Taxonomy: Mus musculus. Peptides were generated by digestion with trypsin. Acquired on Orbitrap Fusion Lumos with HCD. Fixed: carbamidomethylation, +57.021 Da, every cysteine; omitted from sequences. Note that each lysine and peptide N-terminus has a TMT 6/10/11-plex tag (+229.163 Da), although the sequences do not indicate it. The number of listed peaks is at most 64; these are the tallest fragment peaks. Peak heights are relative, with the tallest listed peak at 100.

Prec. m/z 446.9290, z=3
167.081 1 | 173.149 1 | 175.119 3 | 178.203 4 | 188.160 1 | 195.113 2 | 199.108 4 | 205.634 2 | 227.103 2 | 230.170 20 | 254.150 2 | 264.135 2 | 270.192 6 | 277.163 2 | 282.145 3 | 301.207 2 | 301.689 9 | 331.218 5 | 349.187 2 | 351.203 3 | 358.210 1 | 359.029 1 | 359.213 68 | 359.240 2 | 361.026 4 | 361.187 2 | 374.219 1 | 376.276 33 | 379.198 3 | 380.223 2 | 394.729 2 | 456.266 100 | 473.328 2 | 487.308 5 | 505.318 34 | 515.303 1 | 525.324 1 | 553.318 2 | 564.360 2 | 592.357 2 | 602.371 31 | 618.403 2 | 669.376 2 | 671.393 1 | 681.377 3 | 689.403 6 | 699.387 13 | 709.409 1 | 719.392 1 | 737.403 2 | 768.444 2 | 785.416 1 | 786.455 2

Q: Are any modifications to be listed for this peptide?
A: No, none.

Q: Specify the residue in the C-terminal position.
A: K, lysine.

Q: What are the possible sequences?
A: EPPPSPEK
P(correct): 0.99

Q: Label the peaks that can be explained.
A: 195.113 (internal-PP); 199.108 (internal-PE-CO); 227.103 (internal-PE); 230.170 (tag ion); 264.135 (internal-PPS-H2O); 282.145 (internal-PPS); 301.689 (y3++); 331.218 (a1); 359.213 (b1); 376.276 (y1); 379.198 (internal-PPPS); 456.266 (b2); 487.308 (y2-H2O); 505.318 (y2); 525.324 (a3); 553.318 (b3); 602.371 (y3); 671.393 (y4-H2O); 689.403 (y4); 709.409 (a5); 719.392 (b5-H2O); 737.403 (b5); 768.444 (y5-H2O); 786.455 (y5)

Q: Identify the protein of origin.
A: Microtubule-associated protein 4 (Map4, P27546), residues 663 to 670; it is shared, with other genes numbering 1.

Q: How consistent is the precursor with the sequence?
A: Computed m/z 446.9272, giving +4.1 ppm error.

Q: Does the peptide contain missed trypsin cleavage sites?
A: Missed cleavages: none.

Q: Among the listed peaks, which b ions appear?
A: b1, b2, b3 and b5.